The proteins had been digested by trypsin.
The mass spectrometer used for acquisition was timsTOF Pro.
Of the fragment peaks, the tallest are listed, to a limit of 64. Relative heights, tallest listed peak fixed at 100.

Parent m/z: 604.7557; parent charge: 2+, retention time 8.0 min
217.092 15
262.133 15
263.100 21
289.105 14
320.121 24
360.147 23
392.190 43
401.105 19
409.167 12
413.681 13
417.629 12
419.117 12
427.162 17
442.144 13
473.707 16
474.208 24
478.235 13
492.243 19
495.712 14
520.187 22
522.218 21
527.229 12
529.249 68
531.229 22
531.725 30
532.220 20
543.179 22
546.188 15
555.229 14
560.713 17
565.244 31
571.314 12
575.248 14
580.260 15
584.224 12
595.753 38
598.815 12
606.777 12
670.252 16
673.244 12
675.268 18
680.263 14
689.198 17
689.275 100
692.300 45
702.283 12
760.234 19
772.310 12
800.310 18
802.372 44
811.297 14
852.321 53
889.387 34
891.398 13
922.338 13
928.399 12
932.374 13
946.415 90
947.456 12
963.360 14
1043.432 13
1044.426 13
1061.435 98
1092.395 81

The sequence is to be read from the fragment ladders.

With m/z 604.7557 and charge 2+, the precursor has a neutral mass of 1207.497 Da.

y ladder (C-terminus first), start = water + proton (19.018):
y? 392.190: +373.172 = a gap, left open
y? 529.249: +137.059 = H
y? 689.275: +160.026 = C(+57.02)
y? 802.372: +113.097 = L/I
y? 889.387: +87.015 = S
y? 946.415: +57.028 = G
y? 1061.435: +115.020 = D
Between the last y ion and the whole peptide (MH+): 147.07 = F

b series, read from the N-terminus, beginning at a proton (1.007):
b2 263.100: +262.093 = tentatively D + F, or M + M, order unknown
b3 320.121: +57.021 = G
b? 680.263: +360.142 = a gap, left open

What the steps support is FDGSLC(cam)H<gap 373.172>; they leave the rest open. I and L are not distinguished.

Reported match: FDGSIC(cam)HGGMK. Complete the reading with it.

373.172 Da is GGMK, whose residues add up to 373.178.
Total: 1207.511 Da calculated, 1207.497 Da from the precursor.

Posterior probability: 99%
Identified fragments: 689.275 y6, 1061.435 y10, 946.415 y9, 529.249 y5, 802.372 y7, 392.190 y4, 595.753 parent-18^2, 889.387 y8, 320.121 b3, 531.229 y10^2, 522.218 y10-18^2, 263.100 b2, 473.707 y9^2, 680.263 b6, 1044.426 y10-17, 1043.432 y10-18, 409.167 b7^2, 928.399 y9-18